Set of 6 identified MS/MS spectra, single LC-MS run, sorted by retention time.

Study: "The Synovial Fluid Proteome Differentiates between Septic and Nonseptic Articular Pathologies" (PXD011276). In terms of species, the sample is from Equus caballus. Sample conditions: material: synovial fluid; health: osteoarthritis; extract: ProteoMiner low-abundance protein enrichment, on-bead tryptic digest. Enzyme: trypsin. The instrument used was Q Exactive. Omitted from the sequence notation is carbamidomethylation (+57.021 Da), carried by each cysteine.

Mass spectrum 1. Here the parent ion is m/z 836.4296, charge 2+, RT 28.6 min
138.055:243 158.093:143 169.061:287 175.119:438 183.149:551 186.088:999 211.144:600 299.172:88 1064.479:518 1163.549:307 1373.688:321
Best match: ANLPLVTNEECQKR - fairly confident
Modified residues: only the fixed ones
Matched peaks:
186.088	b2
211.144	int(LP)
183.149	int(LP-CO)
1064.479	y8
175.119	y1
1373.688	y11
1163.549	y9
169.061	b2-NH3
158.093	a2
299.172	b3

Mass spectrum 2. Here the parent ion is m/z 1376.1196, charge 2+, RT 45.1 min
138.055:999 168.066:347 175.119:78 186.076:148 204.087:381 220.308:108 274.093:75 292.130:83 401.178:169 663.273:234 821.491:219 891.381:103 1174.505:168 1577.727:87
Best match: REDFDVEPADSEGHCADSLIFVSR - fairly confident
Modified residues: only the fixed ones
Matched peaks:
663.273	b5
821.491	y7
401.178	b3
1174.505	b10
891.381	b7
1577.727	y14
175.119	y1

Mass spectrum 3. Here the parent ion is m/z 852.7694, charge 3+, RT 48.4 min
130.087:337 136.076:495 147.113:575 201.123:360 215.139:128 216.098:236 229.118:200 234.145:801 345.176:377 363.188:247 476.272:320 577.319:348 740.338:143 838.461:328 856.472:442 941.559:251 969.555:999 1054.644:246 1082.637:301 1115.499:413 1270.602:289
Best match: GMIRPLSTLIGSSQSCQYTLESK - fairly confident
Modified residues: only the fixed ones
Matched peaks:
969.555	b9
234.145	y2
147.113	y1
136.076	imm Y
856.472	b8
1115.499	y9
345.176	y3-H2O
201.123	int(LS)
577.319	y5
130.087	y1-NH3
838.461	b8-H2O
476.272	y4
1082.637	b10
941.559	a9
363.188	y3
1054.644	a10
216.098	int(SQ)
215.139	int(TL)

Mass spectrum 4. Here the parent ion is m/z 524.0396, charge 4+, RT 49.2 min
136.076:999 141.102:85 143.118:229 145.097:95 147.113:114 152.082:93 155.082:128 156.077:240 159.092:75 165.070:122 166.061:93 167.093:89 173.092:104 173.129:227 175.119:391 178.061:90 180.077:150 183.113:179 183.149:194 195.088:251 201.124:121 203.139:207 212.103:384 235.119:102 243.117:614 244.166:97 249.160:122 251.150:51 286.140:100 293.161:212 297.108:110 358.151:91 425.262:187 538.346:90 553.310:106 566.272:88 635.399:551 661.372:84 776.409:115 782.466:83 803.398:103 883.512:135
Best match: VTAPPHFSPLYTFPIHIR - fairly confident
Modified residues: none
Matched peaks:
136.076	imm Y
635.399	y5
175.119	y1
173.129	a2
293.161	b6-H2O 2+
425.262	y3
183.113	b2-H2O
883.512	y7
155.082	int(TA-H2O)
201.124	b2
173.092	int(TA)
235.119	int(PH)
244.166	a3
145.097	int(TA-CO)
538.346	y4
566.272	int(PPHFS)
782.466	y6
251.150	int(IH)

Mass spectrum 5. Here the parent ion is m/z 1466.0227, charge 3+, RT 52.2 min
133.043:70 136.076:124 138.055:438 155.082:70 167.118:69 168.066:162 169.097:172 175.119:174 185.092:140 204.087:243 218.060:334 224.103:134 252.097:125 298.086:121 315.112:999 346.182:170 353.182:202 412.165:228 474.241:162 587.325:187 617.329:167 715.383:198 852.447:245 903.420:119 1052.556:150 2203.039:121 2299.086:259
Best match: CGPPPPIDNGDITTFPSPAYPPGSTVEYQCQSLHQLQGNR - fairly confident
Modified residues: only the fixed ones
Matched peaks:
315.112	b3
218.060	b2
2299.086	y20
852.447	y7
412.165	b4
353.182	int(PSPA)
715.383	y6
587.325	y5
175.119	y1
169.097	int(PA)
346.182	y3
617.329	int(PPPPID)
474.241	y4
1052.556	y9
185.092	int(PS)
136.076	imm Y
133.043	a1
155.082	int(GP)

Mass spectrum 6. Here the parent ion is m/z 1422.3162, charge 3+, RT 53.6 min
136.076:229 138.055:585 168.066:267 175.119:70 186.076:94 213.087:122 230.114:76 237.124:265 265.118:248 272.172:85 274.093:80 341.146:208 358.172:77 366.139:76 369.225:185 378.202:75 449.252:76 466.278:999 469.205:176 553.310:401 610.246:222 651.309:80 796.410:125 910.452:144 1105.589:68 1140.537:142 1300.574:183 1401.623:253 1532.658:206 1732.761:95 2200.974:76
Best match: TYLQGESVKVECYSGYSLPDQQSLMTCTENGWSPPPR - fairly confident
Modified residues: only the fixed ones
Matched peaks:
466.278	y4
553.310	y5
237.124	a2
1401.623	y12
265.118	b2
136.076	imm Y
341.146	int(PDQ)
1532.658	y13
369.225	y3
1300.574	y11
469.205	int(PDQQ)
910.452	y8
1140.537	y10
796.410	y7
213.087	int(PD)
272.172	y2
449.252	y4-NH3
2200.974	y19
378.202	b3
175.119	y1
1105.589	b10